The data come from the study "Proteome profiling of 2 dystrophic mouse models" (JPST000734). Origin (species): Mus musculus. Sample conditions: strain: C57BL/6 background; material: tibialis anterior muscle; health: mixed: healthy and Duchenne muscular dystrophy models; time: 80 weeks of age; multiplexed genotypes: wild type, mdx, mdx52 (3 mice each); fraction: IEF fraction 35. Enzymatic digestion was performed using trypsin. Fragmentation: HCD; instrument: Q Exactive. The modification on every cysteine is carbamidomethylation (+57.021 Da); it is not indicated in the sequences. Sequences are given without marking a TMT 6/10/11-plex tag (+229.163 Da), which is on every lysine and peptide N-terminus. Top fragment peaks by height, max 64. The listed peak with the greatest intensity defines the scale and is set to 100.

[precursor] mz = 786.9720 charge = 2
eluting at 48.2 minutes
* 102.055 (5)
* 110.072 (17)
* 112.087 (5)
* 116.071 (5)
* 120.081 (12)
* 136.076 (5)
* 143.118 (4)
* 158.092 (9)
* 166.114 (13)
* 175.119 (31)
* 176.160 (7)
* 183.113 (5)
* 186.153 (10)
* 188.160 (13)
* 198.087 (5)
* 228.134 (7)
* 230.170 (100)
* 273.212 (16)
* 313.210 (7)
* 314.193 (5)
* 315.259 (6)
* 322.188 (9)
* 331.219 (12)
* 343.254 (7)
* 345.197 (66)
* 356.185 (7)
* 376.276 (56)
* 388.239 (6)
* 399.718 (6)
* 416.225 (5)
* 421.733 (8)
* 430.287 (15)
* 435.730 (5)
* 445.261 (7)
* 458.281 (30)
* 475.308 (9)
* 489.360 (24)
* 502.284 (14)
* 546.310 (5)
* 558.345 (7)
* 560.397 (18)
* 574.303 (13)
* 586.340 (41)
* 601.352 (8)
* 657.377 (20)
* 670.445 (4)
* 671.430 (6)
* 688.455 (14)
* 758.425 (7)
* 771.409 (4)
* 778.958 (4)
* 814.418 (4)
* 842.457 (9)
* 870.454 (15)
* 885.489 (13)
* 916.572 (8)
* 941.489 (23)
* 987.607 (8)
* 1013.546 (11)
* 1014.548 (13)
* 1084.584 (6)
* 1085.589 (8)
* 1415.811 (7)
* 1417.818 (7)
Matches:
  DLQAEVQALK	very high
PTMs: only the fixed ones
Elemental formula: C64[13C]8H123N15[15N]2O21
Theoretical neutral mass: 1571.9289 Da
Mass error: +0.4 ppm
Explained intensity: 53%
Precursor neutral mass: 1571.929 Da
Matched peaks:
376.28: y1
489.36: y2
560.40: y3
688.46: y4
916.57: y6
987.61: y7
345.20: b1
458.28: b2
586.34: b3
657.38: b4
885.49: b6
1013.55: b7
1084.58: b8
670.45: y4-H2O
671.43: y4-NH3
430.29: a2
102.06: E immonium
230.17: cleaved tag
1014.55: b7 isotope